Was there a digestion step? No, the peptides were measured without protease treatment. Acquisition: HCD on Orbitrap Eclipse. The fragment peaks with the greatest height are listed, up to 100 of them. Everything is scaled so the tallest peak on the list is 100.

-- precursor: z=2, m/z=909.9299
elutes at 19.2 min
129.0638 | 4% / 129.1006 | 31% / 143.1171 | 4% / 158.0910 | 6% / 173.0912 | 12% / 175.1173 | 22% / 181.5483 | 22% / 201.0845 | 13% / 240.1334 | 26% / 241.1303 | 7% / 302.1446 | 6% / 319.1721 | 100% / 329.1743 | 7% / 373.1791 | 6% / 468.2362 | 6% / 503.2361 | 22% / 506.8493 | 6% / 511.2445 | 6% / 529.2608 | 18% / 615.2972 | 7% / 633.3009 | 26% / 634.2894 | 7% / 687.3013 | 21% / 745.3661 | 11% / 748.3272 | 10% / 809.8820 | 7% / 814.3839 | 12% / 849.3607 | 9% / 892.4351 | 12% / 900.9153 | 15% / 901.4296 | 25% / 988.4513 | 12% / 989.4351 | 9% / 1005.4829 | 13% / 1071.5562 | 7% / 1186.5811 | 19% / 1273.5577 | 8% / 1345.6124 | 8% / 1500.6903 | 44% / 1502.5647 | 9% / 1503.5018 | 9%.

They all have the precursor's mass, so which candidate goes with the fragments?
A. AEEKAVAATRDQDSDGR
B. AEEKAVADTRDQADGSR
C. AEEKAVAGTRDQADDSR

Option B. The b and y ion matches total 5 for A, 14 for B and 5 for C.

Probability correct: 0.99
Ion assignments: [(158.09, "y1-NH3"), (173.09, "a2"), (175.12, "y1"), (201.08, "b2"), (302.14, "y3-NH3"), (319.17, "y3"), (503.24, "y9^2+"), (511.24, "b5-H2O"), (529.26, "b5"), (633.30, "y6"), (745.37, "y14^2+"), (748.33, "y7"), (809.88, "y15^2+"), (814.38, "b8"), (900.92, "parent-H2O^2+"), (901.43, "parent-NH3^2+"), (988.45, "y9-NH3"), (1005.48, "y9"), (1071.56, "b10"), (1186.58, "b11"), (1273.56, "y12-NH3"), (1500.69, "b14")]